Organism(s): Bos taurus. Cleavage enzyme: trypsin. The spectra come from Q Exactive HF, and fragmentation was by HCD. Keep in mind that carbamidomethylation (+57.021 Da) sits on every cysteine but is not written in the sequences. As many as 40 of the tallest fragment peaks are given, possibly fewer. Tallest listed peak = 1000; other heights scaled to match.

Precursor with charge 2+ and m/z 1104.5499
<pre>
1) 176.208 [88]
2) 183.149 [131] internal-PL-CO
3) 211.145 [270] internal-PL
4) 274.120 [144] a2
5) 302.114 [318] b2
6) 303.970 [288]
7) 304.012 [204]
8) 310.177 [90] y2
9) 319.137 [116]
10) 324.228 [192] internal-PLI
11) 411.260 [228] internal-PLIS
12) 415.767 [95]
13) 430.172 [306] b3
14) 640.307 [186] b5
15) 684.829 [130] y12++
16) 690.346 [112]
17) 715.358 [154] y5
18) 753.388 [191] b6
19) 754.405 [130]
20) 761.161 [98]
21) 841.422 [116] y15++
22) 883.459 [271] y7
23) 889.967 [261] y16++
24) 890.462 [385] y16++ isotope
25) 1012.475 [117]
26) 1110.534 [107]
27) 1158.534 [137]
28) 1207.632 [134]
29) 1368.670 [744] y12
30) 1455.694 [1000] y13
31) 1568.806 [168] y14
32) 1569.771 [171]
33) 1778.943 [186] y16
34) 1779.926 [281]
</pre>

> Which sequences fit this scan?
DWQPLISPASTEPAYIEYK (prob. 99%)

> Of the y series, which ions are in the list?
y2, y5, y7, y12, y13, y14, y15 and y16.

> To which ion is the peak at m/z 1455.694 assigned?
For m/z 1455.694, the assignment is y13: the last 13 residues (SPASTEPAYIEYK), charge 1+.